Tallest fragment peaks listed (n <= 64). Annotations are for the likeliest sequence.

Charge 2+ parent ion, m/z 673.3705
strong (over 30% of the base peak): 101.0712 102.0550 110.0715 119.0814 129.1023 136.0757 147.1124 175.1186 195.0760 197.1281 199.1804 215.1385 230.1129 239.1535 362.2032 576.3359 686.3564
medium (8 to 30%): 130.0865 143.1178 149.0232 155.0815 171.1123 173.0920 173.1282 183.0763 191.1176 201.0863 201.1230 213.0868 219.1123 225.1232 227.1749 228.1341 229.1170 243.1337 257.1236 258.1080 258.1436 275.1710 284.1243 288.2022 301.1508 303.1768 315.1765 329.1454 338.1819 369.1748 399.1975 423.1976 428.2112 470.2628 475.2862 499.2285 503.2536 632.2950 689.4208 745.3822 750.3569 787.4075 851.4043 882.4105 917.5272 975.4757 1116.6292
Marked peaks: 147.1124 = y1 +K, 275.1710 = y2 +Q, 362.2032 = y3 +S, 475.2862 = y4 +L, 576.3359 = y5 +T, 689.4208 = y6 +L, 917.5272 = y8 +EV, 1116.6292 = y10 +AQ, 230.1129 = b2 +TQ, 301.1508 = b3 +A, 129.1023 = y1-H2O, 130.0865 = y1-NH3, 258.1436 = y2-NH3, 213.0868 = b2-NH3, 284.1243 = b3-NH3, 329.1454 = internal AQE, 428.2112 = internal AQEV, 470.2628 = internal QEVL, 101.0712 = imm. Q, 102.0550 = imm. E
Proposed peptide: TQAQEVLTLSQK
Confidence in the match: high
Modified residues: none
Calculated monoisotopic mass: 1344.7249 Da
Precursor error: +1.2 ppm
Bond coverage: 9 of 11
Stretches of unproven order: T1-Q2, E5-V6

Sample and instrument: The biological source of the sample is Schistosoma mansoni. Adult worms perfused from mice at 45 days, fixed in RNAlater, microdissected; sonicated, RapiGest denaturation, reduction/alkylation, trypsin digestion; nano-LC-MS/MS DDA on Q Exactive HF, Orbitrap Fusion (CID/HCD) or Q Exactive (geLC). Sample details: material: male head; time: adult, 45 days after mouse infection; sex: male. Digestion of the proteins employed trypsin.